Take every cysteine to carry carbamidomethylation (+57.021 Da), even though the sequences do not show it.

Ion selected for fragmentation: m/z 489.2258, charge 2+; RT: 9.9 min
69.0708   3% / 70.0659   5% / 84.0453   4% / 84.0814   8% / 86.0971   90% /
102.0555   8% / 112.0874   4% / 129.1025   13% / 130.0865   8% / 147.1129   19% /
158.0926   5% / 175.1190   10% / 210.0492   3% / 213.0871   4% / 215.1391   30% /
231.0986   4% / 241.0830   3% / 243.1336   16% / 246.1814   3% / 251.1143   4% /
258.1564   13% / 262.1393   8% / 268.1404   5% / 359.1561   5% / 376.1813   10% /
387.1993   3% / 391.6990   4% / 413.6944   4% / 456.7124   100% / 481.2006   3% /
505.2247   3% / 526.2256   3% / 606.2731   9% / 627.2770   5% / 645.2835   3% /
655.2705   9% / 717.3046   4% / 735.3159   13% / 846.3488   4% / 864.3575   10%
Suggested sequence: IEETENDK, 99%
Modified residues: none
Theoretical neutral mass: 976.4349 Da
Matched intensity: 58%
Observed mass: 976.437 Da
Residues whose order the peaks leave open: none
Assigned peaks:
immonium E-H2O: 84.0453
immonium K-NH3: 84.0814
immonium L/I: 86.0971
immonium E: 102.0555
y1-H2O: 129.1025
y1-NH3: 130.0865
y1: 147.1129
ET-H2O internal: 213.0871
a2: 215.1391
ET internal: 231.0986
b2: 243.1336
y2: 262.1393
y3-NH3: 359.1561
y3: 376.1813
y4: 505.2247
y5: 606.2731
y6-H2O: 717.3046
y6: 735.3159
y7-H2O: 846.3488
y7: 864.3575

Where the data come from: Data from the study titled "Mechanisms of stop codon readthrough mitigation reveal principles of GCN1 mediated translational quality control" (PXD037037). Species in the dataset: Caenorhabditis elegans and Homo sapiens. Enzyme: trypsin. For these measurements the instrument was Q Exactive HF and fragmentation was done by HCD.